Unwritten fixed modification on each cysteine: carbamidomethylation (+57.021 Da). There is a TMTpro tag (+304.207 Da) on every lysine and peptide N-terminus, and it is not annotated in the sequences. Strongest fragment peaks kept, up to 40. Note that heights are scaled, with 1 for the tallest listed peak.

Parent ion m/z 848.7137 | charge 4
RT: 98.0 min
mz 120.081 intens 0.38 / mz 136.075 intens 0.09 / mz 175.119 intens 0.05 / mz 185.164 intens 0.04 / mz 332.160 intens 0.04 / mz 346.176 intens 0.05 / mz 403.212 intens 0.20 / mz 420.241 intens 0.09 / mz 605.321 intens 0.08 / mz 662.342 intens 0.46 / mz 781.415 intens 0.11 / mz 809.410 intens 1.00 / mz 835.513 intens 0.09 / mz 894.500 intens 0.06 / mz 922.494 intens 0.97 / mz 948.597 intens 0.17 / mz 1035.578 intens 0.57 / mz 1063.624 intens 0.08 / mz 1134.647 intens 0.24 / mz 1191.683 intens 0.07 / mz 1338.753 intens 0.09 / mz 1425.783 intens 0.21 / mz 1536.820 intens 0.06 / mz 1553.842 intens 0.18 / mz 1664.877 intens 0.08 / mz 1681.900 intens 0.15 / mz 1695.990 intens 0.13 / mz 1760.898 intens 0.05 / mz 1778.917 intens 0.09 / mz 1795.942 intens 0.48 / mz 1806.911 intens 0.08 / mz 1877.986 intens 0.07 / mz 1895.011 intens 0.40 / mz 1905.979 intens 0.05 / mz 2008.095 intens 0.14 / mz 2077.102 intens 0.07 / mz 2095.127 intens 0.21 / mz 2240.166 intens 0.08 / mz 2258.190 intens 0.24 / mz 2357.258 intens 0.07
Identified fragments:
120.081	immonium F
136.075	immonium Y
175.119	y1
403.212	y3
420.241	b1
605.321	b3
662.342	b4
781.415	a5
809.410	b5
835.513	y4
894.500	a6
922.494	b6
948.597	y5
1035.578	b7
1063.624	y6
1134.647	b8
1191.683	y7
1338.753	y8
1425.783	y9
1536.820	y10-NH3
1553.842	y10
1664.877	y11-NH3
1681.900	y11
1778.917	y12-NH3
1795.942	y12
1877.986	y13-NH3
1895.011	y13
2008.095	y14
2077.102	y15-H2O
2095.127	y15
2240.166	y16-H2O
2258.190	y16
2357.258	y17
Possible identities:
1. N(+0.98)GQGFILVYSLVNQQSFQDIKPMR (0.98)
Chemical formula: C141[13C]14H245N35[15N]4O43S; Calculated mass: 3390.8255 Da; Matched intensity: 94%; Order taken from the database: G2-Q3, P22-M23

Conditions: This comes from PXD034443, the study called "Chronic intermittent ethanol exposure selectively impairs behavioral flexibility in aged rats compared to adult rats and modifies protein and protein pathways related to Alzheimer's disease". Origin (species): Rattus norvegicus. Peptides were produced with trypsin as the protease. Source instrument: Q Exactive HF.